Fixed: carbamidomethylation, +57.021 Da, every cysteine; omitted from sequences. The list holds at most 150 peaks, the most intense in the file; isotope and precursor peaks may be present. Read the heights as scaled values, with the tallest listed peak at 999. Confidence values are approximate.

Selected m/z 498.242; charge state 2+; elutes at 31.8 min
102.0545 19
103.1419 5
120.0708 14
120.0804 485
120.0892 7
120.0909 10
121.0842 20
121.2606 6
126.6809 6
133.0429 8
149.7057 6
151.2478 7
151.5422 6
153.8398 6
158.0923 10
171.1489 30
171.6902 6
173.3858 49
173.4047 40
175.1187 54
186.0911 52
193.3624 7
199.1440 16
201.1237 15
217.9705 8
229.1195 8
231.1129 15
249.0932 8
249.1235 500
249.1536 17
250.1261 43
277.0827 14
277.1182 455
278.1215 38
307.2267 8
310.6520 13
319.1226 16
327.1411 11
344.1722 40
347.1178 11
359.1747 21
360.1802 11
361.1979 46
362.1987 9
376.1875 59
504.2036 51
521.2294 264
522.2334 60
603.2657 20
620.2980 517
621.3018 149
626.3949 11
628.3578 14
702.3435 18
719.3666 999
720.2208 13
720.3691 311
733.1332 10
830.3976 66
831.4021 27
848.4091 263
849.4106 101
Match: FEVVCWR, 99%
Mods: only the fixed ones
Formula: C46H66N12O11S
Theoretical neutral mass: 994.4695 Da
Matched intensity: 93%
Protein match: Single-stranded DNA-binding protein (ssb, A0A0D8FW67)
Protein positions: 54-60
Precursor neutral mass: 994.469 Da
Peptide ends: one end was not made by the enzyme
Fragment annotation: 102.0545 is E immonium, 120.0804 is F immonium, 121.0842 is F immonium isotope, 133.0429 is C(cam) immonium, 158.0923 is y1-NH3+, 171.1489 is int(VV-CO), 175.1187 is y1+, 199.1440 is int(VV), 201.1237 is int(EV-CO), 229.1195 is int(EV), 249.1235 is a2+, 250.1261 is a2+ isotope, 277.1182 is b2+, 278.1215 is b2+ isotope, 310.6520 is y4++, 319.1226 is int(CW-CO), 344.1722 is y2-NH3+, 347.1178 is int(CW), 359.1747 is int(VVC), 360.1802 is int(VVC) isotope, 361.1979 is y2+, 362.1987 is y2+ isotope, 376.1875 is b3+, 504.2036 is y3-NH3+, 521.2294 is y3+, 522.2334 is y3+ isotope, 603.2657 is y4-NH3+, 620.2980 is y4+, 621.3018 is y4+ isotope, 702.3435 is y5-NH3+, 719.3666 is y5+, 720.3691 is y5+ isotope, 830.3976 is y6-H2O+, 831.4021 is y6-H2O+ isotope, 848.4091 is y6+, 849.4106 is y6+ isotope

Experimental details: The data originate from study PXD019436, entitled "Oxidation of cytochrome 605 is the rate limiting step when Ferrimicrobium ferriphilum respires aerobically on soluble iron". The sample was prepared from Ferrimicrobium acidiphilum DSM 19497. Recorded for this sample: run type: fraction series; strain: DSM 19497; material: cells; fraction: basic reverse phase fraction 11. Proteolysis: trypsin. Which instrument and fragmentation? Orbitrap Fusion and HCD.